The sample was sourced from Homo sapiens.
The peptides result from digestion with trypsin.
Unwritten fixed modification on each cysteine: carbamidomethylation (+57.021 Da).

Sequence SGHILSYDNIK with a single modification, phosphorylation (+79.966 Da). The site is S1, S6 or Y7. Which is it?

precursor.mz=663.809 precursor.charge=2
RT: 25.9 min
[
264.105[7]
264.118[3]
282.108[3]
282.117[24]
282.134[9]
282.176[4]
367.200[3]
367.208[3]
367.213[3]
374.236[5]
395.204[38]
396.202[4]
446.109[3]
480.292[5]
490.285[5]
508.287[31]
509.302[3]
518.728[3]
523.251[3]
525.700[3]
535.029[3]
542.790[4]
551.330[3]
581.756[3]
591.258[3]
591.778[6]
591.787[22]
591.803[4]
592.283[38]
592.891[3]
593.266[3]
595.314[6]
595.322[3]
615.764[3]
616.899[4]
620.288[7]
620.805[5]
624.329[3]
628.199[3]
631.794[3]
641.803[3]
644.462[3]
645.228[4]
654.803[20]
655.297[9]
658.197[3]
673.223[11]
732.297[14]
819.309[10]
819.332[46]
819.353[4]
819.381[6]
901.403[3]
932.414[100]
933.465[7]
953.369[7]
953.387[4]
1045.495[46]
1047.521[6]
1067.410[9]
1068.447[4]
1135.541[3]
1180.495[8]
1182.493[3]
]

Putting the modification on Y7 matches b6 at 595.322 and y5 at 732.297; putting it on S6 does not. Modification at Y7 explains y6 at 819.332, y7 at 932.414 and y8 at 1045.495; modification at S1 does not. site: Y7 | peptide: SGHILSY(ph)DNIK.

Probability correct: 0.99
Assignments:
- y7, 932.414
- y8, 1045.495
- y6, 819.332
- b4, 395.204
- b5, 508.287
- b3, 282.117
- precursor-H2O 2+, 654.803
- y5, 732.297
- precursor-NH3 2+, 655.297
- b9, 1067.410
- b10, 1180.495
- b3-H2O, 264.105
- b8, 953.369
- y10 2+, 620.288
- y9 2+, 591.778
- a5, 480.292
- y3, 374.236
- b5-H2O, 490.285
- a4, 367.208
- b6, 595.322
- y8 2+, 523.251
- b10-H2O 2+, 581.756
- b9-NH3 2+, 525.700